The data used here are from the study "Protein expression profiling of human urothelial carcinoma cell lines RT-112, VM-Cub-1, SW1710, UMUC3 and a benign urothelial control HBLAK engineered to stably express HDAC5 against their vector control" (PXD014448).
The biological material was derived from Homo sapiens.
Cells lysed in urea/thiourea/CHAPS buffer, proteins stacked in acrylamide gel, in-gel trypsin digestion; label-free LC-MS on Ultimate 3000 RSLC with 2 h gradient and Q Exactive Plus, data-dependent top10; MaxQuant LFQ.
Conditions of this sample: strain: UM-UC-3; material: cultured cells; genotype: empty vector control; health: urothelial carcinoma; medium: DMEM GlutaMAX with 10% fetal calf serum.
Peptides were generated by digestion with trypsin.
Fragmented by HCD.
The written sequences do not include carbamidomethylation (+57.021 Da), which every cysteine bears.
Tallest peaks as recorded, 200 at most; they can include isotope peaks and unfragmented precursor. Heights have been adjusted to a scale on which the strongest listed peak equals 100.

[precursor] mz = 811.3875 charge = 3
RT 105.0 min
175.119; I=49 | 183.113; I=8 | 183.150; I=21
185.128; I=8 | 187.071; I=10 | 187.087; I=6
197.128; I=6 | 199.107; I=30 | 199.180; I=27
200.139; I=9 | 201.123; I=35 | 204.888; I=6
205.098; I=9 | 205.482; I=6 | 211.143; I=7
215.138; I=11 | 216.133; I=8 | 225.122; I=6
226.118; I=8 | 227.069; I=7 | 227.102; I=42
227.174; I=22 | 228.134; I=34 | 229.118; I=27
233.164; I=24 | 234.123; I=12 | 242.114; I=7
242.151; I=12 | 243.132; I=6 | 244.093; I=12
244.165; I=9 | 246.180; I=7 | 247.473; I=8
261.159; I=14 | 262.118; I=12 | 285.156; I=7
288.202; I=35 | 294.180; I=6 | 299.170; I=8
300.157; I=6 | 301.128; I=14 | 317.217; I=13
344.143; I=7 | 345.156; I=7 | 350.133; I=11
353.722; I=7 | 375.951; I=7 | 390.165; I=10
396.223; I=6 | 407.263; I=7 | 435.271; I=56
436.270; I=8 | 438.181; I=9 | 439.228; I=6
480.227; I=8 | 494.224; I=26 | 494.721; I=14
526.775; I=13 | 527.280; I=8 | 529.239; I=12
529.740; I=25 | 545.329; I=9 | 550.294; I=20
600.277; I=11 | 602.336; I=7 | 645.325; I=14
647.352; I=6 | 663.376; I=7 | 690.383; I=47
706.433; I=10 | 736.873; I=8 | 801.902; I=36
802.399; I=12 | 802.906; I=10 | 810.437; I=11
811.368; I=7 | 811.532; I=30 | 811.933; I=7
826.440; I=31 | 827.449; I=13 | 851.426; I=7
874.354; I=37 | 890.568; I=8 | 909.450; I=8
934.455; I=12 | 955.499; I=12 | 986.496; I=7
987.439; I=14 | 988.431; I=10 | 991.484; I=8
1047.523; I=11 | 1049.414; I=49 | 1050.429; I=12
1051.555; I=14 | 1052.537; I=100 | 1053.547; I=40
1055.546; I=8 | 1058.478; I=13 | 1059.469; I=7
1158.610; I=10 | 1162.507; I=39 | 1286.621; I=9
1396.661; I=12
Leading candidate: VFIM[Oxidation]DNCEELIPEYLN[Deamidated]FIR
How sure: 90%
PTMs: oxidation on M4 and deamidation on N16
Chemical formula: C110H166N24O34S2
Calculated monoisotopic mass: 2431.1440 Da
Matched intensity: 25%
Measured neutral mass: 2431.141 Da
Peaks accounted for: y8 = 1052.537; y3 = 435.271; y1 = 175.119; y8 13C = 1053.547; y2 = 288.202; y6 = 826.440; y4 = 550.294; y6 13C = 827.449; y8²⁺ = 526.775; y7 = 955.499; internal PEY = 390.165; y3 13C = 436.270; y8²⁺ 13C = 527.280; y5 = 663.376